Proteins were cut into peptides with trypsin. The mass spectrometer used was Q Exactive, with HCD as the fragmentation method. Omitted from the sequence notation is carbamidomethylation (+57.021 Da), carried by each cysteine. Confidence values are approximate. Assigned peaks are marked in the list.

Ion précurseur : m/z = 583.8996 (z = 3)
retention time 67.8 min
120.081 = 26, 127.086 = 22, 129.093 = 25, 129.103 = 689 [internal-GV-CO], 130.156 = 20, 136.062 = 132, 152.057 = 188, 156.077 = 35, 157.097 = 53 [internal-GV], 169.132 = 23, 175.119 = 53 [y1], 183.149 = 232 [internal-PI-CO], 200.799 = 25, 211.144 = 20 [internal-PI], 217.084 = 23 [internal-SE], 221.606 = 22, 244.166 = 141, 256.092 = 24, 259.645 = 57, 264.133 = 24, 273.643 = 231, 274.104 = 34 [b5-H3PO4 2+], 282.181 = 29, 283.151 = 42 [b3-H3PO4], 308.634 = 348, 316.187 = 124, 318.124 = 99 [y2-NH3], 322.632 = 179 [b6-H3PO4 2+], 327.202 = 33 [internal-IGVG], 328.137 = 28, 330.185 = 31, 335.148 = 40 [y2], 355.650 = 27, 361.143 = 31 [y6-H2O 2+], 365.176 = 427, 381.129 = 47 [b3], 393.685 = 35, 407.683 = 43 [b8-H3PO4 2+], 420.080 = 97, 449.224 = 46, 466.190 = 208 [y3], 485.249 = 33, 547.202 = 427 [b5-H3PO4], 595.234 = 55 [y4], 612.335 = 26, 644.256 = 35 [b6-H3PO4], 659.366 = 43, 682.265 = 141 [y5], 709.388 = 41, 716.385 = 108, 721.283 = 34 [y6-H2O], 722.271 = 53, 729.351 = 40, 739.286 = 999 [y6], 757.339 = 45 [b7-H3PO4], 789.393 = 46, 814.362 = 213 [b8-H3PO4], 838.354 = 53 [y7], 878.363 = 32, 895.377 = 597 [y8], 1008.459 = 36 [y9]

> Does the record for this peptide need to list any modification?
Yes: phosphorylation on S3 and phosphorylation on S5.

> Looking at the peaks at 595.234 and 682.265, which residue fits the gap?
Here the gap is 87.031, a match for serine (S) with its residue mass of 87.032.

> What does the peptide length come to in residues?
Its length is 15 residues.

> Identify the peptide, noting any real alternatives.
GRS(ph)PS(ph)PIGVGSEMCR (confidence 99%)